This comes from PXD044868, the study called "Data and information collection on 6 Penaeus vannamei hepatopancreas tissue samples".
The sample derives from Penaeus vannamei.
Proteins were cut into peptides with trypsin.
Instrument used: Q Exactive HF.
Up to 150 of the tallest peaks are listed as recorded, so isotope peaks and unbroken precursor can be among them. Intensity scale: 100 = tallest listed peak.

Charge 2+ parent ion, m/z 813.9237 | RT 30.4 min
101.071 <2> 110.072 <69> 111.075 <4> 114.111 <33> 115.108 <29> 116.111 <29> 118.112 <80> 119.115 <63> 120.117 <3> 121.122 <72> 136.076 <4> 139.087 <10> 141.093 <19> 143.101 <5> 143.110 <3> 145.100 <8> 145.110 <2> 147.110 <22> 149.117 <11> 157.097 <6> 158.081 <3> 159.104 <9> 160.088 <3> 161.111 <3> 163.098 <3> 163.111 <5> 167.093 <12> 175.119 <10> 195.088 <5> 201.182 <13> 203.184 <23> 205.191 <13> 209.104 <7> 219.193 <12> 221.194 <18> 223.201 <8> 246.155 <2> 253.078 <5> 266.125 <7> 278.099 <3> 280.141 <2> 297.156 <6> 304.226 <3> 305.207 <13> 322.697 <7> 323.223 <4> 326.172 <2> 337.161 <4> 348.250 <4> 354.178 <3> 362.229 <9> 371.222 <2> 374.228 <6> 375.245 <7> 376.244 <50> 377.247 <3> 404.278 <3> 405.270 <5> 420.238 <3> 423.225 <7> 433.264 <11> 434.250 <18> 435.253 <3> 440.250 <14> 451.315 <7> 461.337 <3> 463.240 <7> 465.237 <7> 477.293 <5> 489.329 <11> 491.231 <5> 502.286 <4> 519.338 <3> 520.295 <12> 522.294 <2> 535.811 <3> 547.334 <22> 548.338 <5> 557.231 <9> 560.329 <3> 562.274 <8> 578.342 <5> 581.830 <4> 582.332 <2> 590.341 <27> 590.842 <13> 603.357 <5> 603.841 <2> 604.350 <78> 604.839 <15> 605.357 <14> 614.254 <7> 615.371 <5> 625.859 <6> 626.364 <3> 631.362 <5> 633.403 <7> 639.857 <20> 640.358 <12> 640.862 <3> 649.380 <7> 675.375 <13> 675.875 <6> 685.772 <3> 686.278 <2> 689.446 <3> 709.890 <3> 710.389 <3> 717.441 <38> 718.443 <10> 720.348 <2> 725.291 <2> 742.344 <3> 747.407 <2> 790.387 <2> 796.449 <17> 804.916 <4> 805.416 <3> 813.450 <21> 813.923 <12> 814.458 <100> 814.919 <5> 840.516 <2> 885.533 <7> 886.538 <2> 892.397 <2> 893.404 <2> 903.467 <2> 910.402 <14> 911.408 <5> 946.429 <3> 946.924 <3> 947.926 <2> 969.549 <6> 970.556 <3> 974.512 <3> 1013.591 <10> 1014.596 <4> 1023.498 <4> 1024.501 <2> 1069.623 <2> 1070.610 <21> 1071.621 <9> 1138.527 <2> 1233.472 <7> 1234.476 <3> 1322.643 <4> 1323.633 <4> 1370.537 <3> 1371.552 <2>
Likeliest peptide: (+304.21)-AIDIPAQGHAASGD (99%)
PTMs: an iTRAQ 8-plex tag on the N-terminus
Formula: C62[13C]7H111N20[15N]O24
Calculated mass: 1625.8316 Da
Precursor mass error: +0.8 ppm
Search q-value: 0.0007
Specificity: one end was not made by the enzyme
Residues the ladder does not order: P5-A6, H9-A10, S12-G13
Annotation:
101.071 → immonium Q
110.072 → immonium H
111.075 → immonium H isotope
114.111 → reporter ion
115.108 → reporter ion
116.111 → reporter ion
118.112 → reporter ion
119.115 → reporter ion
120.117 → reporter ion
121.122 → reporter ion
266.125 → internal GHA
278.099 → y3+
280.141 → internal HAA
297.156 → internal PAQ
326.172 → internal DIP
337.161 → internal GHAA
348.250 → a1+
354.178 → internal PAQG
376.244 → b1+
377.247 → b1+ isotope
461.337 → a2+
489.329 → b2+
491.231 → internal PAQGH
557.231 → y6+
562.274 → internal PAQGHA
604.350 → b3+
605.357 → b3+ isotope
614.254 → y7+
639.857 → b10++
640.358 → b10++ isotope
640.862 → b10++ 2nd isotope
675.375 → b11++
675.875 → b11++ isotope
689.446 → a4+
709.890 → b12-H2O++
710.389 → b12-NH3++
717.441 → b4+
718.443 → b4+ isotope
725.291 → y8-NH3+
747.407 → b13++
804.916 → prec-H2O++
805.416 → prec-H2O++ isotope
813.923 → prec++
885.533 → b6+
886.538 → b6+ isotope
892.397 → y10-H2O+
893.404 → y10-H2O+ isotope
910.402 → y10+
911.408 → y10+ isotope
1013.591 → b7+
1014.596 → b7+ isotope
1023.498 → y11+
1024.501 → y11+ isotope
1070.610 → b8+
1071.621 → b8+ isotope
1138.527 → y12+